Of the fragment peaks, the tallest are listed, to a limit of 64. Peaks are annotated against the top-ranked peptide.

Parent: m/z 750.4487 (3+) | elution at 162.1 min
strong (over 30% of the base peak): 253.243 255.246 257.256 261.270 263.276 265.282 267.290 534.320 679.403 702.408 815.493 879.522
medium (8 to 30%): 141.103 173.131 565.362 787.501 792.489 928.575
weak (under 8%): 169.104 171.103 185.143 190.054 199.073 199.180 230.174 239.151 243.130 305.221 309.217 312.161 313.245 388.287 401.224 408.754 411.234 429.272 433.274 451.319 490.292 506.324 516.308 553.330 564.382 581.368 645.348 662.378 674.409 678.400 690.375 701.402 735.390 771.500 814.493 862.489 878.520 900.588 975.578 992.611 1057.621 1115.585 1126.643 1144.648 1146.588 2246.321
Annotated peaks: y1 +K[TMTpro] = 451.319, y2 +N = 565.362, y3 +N = 679.403, y4 +I = 792.489, y5 +S = 879.522, y6 +I = 992.611, b2 +[TMTpro]-GA = 433.274, b3 +T = 534.320, b5 +PA = 702.408, b6 +I = 815.493, b7 +L = 928.575, b8 +E = 1057.621, b9 +S = 1144.648, y3-NH3 = 662.378, y5-NH3 = 862.489, y6-NH3 = 975.578, b3-H2O = 516.308, b9-H2O = 1126.643, a3 = 506.324, a6 = 787.501, a7 = 900.588
Proposed peptide: [TMTpro]-GATPAILESLISINNK[TMTpro]
Certainty: firm, 99%
Close rivals: none found
Chemical formula: C88[13C]14H175N21[15N]4O30
Monoisotopic mass: 2248.3288 Da
Matched intensity: 39%
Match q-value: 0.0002
Neutral mass: 2248.324 Da
Residues the ladder does not order: G1-A2, P4-A5

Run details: Origin (species): Cricetulus griseus. Conditions of this sample: run type: fraction series; strain: CHO-K1 GS; material: cells; extract: tryptic peptides, high pH reversed-phase fraction; fraction: fraction 4. Digested with trypsin. Note that the instrument was timsTOF Pro.